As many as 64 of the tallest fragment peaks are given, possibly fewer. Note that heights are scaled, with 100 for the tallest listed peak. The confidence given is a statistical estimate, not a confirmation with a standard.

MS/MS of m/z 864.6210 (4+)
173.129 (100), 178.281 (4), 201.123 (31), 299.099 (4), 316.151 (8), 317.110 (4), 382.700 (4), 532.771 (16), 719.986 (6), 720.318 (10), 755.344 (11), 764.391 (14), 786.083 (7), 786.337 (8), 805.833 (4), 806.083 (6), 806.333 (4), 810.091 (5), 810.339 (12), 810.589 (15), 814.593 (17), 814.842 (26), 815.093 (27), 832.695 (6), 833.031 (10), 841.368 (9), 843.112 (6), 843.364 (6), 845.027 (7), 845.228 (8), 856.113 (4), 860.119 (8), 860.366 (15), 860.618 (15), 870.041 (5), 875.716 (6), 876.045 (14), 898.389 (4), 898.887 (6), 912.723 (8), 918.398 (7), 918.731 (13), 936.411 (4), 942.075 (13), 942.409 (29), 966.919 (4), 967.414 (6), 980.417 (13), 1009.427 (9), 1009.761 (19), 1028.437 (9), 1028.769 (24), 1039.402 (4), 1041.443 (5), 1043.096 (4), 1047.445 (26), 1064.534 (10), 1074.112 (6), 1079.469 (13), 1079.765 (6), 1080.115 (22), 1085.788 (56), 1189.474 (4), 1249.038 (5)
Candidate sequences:
#1 SLN(deam)GGSDAQESNHPQHNGDSNEDGKDSREASSK | leaning
#2 SLNGGSDAQESN(deam)HPQHNGDSNEDGKDSREASSK | doubtful
Protein match: PC4 and SFRS1-interacting protein (Psip1, Q99JF8); Position in protein: 475-507; Species: Mus musculus
Marked peaks for the first candidate: 173.129 -> a2, 201.123 -> b2, 299.099 -> int DSN-H2O, 316.151 -> b3, 317.110 -> int DSN, 382.700 -> y7^2, 532.771 -> y10^2, 719.986 -> y20^3, 720.318 -> y20^3+i, 755.344 -> y14^2, 764.391 -> y7, 814.593 -> y31^4, 814.842 -> y31^4+i, 815.093 -> y31^4+2i, 832.695 -> y23^3, 833.031 -> y23^3+i, 841.368 -> y16^2, 860.119 -> prec-H2O^4, 860.366 -> prec-NH3^4, 860.618 -> prec-NH3^4+i, 875.716 -> y24^3, 876.045 -> y24^3+i, 898.389 -> y17^2, 898.887 -> y17^2+i, 918.398 -> y25^3, 918.731 -> y25^3+i, 942.075 -> y26^3, 942.409 -> y26^3+i, 966.919 -> y18^2, 967.414 -> y18^2+i, 980.417 -> y27^3, 1009.427 -> y28^3, 1009.761 -> y28^3+i, 1028.437 -> y29^3, 1028.769 -> y29^3+i, 1047.445 -> y30^3, 1064.534 -> y10, 1079.469 -> y20^2, 1085.788 -> y31^3

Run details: Species sampled: Mus musculus. Experimental condition: material: chromatoid body from testis; genotype: Smg6 germ-cell conditional knockout (Ngn3-Cre); extract: DDX4 immunoprecipitation (chromatoid body isolation). Proteins were proteolysed with trypsin. Spectra from LTQ Orbitrap Elite, fragmentation method HCD.